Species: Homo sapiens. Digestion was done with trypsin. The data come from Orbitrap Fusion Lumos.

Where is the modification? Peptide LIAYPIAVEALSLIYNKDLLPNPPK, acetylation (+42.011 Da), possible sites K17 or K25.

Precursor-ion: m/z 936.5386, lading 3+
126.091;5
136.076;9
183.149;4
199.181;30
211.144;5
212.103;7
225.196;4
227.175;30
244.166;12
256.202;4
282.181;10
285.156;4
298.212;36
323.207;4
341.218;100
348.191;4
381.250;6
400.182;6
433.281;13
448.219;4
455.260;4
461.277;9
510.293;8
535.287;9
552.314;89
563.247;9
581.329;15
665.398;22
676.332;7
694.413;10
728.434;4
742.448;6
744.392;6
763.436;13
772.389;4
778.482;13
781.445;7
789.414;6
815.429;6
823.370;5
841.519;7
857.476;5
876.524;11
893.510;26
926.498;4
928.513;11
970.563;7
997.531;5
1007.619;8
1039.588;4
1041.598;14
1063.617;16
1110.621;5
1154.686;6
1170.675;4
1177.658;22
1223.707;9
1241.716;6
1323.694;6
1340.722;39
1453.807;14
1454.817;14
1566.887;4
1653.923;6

The site turns out to be K17: LIAYPIAVEALSLIYNK[Acetyl]DLLPNPPK. Compatible with y3 at 341.218, y5 at 552.314 and y8 at 893.510: K17. Not compatible: K25.

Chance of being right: 90%
Marked peaks: 126.091 is immonium K(ac)-NH3, 136.076 is immonium Y, 183.149 is internal-PI-CO, 199.181 is a2, 211.144 is internal-PI, 212.103 is internal-PN, 227.175 is b2, 244.166 is y2, 282.181 is internal-PIA, 285.156 is internal-NK[Acetyl], 298.212 is b3, 323.207 is y3-H2O, 341.218 is y3, 348.191 is internal-IAY, 381.250 is internal-PIAV, 400.182 is internal-NK[Acetyl]D, 433.281 is a4, 448.219 is internal-YNK[Acetyl], 455.260 is y4, 461.277 is b4, 510.293 is internal-PIAVE, 535.287 is y5-NH3, 552.314 is y5, 563.247 is internal-YNK[Acetyl]D, 581.329 is internal-PIAVEA, 665.398 is y6, 742.448 is b7, 778.482 is y7, 841.519 is b8, 893.510 is y8, 970.563 is b9, 1041.598 is b10, 1063.617 is y9, 1154.686 is b11, 1177.658 is y10, 1223.707 is b12-H2O, 1241.716 is b12, 1323.694 is y11-NH3, 1340.722 is y11, 1453.807 is y12, 1454.817 is y12 isotope, 1566.887 is y13, 1653.923 is y14